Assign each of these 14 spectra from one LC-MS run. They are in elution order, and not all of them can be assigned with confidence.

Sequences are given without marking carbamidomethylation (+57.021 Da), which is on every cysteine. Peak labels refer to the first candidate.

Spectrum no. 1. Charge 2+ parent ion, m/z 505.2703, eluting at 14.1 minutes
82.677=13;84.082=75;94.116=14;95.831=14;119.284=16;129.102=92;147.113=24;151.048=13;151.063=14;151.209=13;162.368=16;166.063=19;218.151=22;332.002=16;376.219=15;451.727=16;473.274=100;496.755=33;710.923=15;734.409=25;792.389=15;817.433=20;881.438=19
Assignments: 147.113 (y1+), 218.151 (y2+), 376.219 (y4+), 734.409 (y8+), 881.438 (y9+), 792.389 (b8+), 129.102 (y1-H2O+), 473.274 (parent-CH4SO++), 496.755 (parent-NH3++), 84.082 (Imm-K-NH3)
Candidate peptides:
* KM[Oxidation]SSALSAAK	highly likely, 90%
Bond coverage: 5 of 9
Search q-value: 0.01

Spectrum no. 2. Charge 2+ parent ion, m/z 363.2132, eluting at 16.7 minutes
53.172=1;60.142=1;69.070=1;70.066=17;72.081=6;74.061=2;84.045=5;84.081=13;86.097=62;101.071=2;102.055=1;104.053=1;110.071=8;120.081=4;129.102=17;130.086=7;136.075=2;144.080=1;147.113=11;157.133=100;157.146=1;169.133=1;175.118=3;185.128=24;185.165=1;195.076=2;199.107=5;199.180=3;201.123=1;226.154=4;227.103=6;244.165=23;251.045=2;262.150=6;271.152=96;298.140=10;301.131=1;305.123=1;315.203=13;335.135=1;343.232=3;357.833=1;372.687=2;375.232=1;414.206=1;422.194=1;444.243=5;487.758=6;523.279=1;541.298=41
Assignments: 147.113 (y1+), 244.165 (y2+), 315.203 (y3+), 444.243 (y4+), 541.298 (y5+), 271.152 (y5++), 185.128 (b2+), 129.102 (y1-H2O+), 130.086 (y1-NH3+), 226.154 (y2-H2O+), 262.150 (y5-H2O++), 157.133 (a2+), 199.107 (int. PE-CO), 227.103 (int. PE), 298.140 (int. PEA), 70.066 (Imm-P), 84.045 (Imm-E-H2O), 84.081 (Imm-K-NH3), 86.097 (Imm-L/I), 102.055 (Imm-E)
Candidate peptides:
* AIPEAPK	highly likely, 90%
Bond coverage: 5 of 6
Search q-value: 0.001

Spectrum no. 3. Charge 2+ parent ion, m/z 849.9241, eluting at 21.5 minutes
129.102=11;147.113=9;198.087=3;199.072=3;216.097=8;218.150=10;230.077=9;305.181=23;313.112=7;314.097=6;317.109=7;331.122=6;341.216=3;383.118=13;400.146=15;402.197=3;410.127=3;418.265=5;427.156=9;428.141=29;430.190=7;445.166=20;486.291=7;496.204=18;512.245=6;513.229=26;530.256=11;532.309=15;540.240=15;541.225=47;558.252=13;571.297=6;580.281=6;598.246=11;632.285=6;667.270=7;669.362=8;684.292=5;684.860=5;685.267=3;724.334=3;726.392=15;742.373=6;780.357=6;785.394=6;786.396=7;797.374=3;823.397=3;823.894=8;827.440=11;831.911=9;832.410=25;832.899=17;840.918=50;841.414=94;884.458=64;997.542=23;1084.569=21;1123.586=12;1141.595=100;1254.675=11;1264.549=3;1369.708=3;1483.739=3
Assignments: -
Candidate peptides: none found

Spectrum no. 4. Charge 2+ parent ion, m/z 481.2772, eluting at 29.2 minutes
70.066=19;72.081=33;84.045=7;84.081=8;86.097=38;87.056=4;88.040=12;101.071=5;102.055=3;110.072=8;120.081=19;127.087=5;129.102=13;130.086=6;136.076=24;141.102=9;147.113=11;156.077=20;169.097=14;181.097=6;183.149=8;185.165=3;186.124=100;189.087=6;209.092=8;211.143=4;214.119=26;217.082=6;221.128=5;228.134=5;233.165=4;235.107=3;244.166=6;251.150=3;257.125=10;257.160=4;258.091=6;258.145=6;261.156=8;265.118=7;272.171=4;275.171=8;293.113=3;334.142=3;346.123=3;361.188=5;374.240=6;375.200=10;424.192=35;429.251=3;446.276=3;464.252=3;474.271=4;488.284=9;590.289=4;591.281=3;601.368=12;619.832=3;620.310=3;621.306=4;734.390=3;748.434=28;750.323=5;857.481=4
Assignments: 147.113 (y1+), 275.171 (y2+), 374.240 (y3+), 244.166 (y4++), 601.368 (y5+), 748.434 (y6+), 214.119 (b2+), 361.188 (b3+), 129.102 (y1-H2O+), 130.086 (y1-NH3+), 257.160 (y2-H2O+), 258.145 (y2-NH3+), 87.056 (a1+), 186.124 (a2+), 228.134 (int. NI), 375.200 (int. FNI), 474.271 (int. VFNI), 72.081 (Imm-V), 84.045 (Imm-Q-NH3), 84.081 (Imm-K-NH3), 86.097 (Imm-L/I), 101.071 (Imm-Q), 120.081 (Imm-F)
Candidate peptides:
* NVFNIVQK	highly likely, 90%
Bond coverage: 6 of 7
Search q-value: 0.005

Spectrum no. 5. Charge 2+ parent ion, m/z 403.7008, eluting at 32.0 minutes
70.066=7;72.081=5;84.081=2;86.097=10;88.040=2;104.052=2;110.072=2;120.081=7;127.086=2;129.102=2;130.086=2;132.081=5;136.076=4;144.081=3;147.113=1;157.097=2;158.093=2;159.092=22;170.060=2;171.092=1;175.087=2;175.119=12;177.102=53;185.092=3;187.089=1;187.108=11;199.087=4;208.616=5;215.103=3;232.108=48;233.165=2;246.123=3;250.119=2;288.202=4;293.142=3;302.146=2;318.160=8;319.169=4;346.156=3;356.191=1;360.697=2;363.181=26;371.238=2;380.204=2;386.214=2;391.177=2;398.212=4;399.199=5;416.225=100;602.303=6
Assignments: -
Candidate peptides: no peptide assigned

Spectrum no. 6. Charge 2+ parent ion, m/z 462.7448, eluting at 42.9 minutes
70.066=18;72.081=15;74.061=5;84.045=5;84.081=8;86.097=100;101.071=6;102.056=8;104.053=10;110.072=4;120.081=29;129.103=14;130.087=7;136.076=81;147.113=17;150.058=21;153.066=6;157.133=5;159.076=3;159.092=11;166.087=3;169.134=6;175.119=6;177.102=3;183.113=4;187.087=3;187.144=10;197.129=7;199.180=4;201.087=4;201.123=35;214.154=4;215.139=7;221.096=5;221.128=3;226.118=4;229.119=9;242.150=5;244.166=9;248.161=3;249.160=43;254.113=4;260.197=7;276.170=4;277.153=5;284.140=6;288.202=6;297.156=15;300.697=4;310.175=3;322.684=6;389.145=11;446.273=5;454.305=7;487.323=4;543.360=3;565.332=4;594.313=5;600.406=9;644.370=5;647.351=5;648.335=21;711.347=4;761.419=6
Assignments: 147.113 (y1+), 260.197 (y2+), 446.273 (y3+), 648.335 (y5+), 761.419 (y6+), 277.153 (b2+), 129.103 (y1-H2O+), 130.087 (y1-NH3+), 249.160 (a2+), 183.113 (int. LS-H2O), 201.123 (int. LS), 389.145 (int. SDW), 84.081 (Imm-K-NH3), 86.097 (Imm-L/I), 136.076 (Imm-Y), 159.092 (Imm-W)
Candidate peptides:
* YLSDWIK	more likely than not, 70%
* another sequence or form	less likely, 30%

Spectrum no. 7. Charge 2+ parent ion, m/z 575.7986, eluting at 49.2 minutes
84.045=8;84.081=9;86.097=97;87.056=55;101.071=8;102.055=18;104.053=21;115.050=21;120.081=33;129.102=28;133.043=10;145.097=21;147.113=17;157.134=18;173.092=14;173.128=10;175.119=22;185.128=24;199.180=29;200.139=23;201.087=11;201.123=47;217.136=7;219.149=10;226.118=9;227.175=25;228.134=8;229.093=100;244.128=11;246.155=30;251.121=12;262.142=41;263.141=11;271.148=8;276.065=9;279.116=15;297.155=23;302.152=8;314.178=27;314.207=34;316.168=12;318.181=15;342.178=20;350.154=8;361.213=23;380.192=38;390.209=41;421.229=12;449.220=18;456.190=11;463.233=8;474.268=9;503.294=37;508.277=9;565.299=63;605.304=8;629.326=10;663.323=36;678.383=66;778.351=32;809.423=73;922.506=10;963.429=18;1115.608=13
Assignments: -
Candidate peptides: none found

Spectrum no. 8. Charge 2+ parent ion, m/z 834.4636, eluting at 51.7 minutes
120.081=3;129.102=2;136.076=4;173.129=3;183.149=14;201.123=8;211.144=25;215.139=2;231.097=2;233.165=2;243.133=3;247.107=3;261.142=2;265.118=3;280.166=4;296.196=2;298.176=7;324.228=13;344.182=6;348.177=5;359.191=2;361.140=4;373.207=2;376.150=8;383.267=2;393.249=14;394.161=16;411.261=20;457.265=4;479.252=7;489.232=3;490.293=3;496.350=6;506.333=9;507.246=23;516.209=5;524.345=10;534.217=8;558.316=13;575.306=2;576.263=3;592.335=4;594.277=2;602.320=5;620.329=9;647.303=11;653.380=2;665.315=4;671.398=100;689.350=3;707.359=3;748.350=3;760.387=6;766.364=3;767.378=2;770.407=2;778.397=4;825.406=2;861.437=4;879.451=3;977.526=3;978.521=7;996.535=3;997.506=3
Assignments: -
Candidate peptides: no reliable match

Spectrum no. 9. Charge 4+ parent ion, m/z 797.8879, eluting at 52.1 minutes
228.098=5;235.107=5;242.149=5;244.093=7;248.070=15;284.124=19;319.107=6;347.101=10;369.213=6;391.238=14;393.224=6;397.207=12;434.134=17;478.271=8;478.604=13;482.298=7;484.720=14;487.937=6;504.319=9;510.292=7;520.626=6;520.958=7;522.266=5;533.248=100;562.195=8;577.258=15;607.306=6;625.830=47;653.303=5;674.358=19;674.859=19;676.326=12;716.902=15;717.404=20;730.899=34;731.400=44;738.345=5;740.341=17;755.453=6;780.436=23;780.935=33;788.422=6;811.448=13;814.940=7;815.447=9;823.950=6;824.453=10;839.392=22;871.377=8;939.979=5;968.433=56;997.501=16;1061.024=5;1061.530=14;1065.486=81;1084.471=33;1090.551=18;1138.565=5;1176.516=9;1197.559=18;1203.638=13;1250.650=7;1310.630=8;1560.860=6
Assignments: 393.224 (y3+), 522.266 (y4+), 653.303 (y5+), 740.341 (y6+), 871.377 (y7+), 968.433 (y8+), 484.720 (y8++), 1065.486 (y9+), 533.248 (y9++), 1176.516 (y10-NH3+), 319.107 (int. SCA), 347.101 (int. CAD), 434.134 (int. SCAD)
Candidate peptides:
* HAMKPIHPINNPIVSCADQPPMSMEAFR	highly likely, 90%
Bond coverage: 7 of 27
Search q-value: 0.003

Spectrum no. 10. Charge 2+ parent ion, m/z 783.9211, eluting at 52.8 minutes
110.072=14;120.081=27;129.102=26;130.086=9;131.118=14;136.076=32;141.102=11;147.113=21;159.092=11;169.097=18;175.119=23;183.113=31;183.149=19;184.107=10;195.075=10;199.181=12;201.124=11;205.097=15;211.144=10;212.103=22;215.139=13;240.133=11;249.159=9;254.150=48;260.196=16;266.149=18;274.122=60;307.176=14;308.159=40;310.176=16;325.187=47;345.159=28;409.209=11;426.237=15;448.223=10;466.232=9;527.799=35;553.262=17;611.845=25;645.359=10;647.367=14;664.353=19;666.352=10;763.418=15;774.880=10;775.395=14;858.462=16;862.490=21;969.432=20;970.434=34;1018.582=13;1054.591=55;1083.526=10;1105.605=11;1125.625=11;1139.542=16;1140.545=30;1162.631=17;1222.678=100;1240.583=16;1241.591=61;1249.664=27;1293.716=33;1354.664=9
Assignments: 175.119 (y1+), 645.359 (y5+), 858.462 (y7+), 1054.591 (y9+), 527.799 (y9++), 1125.625 (y10+), 1222.678 (y11+), 611.845 (y11++), 1293.716 (y12+), 647.367 (y12++), 274.122 (b2+), 345.159 (b3+), 240.133 (int. APA), 266.149 (int. PAP)
Candidate peptides:
* ICAPAPVNVLVEER	highly likely, 90%
Bond coverage: 7 of 13
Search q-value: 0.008

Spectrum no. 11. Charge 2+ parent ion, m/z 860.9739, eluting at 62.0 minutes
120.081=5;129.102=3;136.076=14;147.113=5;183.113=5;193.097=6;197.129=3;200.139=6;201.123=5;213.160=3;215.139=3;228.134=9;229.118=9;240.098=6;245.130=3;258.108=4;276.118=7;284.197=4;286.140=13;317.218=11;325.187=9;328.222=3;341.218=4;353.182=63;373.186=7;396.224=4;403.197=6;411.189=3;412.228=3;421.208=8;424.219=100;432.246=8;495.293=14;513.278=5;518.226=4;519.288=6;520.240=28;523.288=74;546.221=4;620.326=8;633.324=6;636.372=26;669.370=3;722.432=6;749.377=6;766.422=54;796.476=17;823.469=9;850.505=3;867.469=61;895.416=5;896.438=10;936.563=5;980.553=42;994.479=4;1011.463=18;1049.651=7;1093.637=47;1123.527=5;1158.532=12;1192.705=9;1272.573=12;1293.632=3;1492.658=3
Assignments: -
Candidate peptides: unidentified

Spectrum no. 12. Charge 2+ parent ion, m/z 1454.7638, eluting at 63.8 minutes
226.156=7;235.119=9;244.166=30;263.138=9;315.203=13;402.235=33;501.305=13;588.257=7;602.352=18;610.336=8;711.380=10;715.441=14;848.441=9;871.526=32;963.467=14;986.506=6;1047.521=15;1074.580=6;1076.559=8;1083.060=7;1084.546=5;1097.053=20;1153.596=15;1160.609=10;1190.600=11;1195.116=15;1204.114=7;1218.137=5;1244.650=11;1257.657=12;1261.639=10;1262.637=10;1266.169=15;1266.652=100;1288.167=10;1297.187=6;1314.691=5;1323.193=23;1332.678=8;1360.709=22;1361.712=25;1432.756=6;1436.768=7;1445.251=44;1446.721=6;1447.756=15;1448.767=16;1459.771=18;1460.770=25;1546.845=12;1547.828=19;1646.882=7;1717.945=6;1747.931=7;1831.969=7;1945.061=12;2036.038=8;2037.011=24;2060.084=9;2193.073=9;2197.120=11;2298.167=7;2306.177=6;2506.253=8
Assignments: -
Candidate peptides: none found

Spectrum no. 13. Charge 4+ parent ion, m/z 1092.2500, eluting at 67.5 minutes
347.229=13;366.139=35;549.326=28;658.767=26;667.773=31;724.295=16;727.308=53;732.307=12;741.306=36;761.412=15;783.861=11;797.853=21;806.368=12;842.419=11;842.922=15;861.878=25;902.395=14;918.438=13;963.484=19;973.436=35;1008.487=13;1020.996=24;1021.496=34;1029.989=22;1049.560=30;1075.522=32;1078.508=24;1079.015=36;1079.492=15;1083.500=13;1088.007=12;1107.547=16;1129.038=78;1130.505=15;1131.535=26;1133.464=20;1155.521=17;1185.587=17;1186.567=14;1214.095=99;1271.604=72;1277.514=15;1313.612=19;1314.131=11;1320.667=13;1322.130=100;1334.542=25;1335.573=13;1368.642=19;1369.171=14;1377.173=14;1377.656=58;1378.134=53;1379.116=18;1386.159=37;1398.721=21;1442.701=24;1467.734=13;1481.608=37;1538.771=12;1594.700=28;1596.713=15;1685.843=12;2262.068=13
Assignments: -
Candidate peptides: no reliable match

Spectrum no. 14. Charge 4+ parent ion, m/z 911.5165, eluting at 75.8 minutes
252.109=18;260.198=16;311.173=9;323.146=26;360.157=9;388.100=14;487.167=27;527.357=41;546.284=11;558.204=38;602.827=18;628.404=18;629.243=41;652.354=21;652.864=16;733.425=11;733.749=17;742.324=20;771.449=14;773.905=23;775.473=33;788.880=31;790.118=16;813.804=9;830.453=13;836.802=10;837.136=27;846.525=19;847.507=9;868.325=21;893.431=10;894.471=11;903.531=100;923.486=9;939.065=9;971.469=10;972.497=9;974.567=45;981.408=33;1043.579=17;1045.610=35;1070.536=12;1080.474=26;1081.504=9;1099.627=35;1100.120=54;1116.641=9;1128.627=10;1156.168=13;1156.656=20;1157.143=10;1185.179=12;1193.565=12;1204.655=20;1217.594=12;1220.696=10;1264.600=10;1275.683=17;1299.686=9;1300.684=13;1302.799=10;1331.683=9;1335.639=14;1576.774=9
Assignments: -
Candidate peptides: unassigned
Part of the spectrum fits: NHAPIKDFPAIVNEIKPSILIGASAAAGAFTPAVLK [z=4] - 252.109 (b2+), 260.198 (y2+), 323.146 (b3+), 527.357 (y5+), 628.404 (y6+), 775.473 (y7+), 903.531 (y9+), 974.567 (y10+), 1045.610 (y11+), 1116.641 (y12+), 1204.655 (b11+)

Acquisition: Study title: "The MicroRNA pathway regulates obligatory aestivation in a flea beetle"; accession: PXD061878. Sample from Psylliodes chrysocephalus. Cleaved with trypsin. Instrument: Q Exactive, HCD.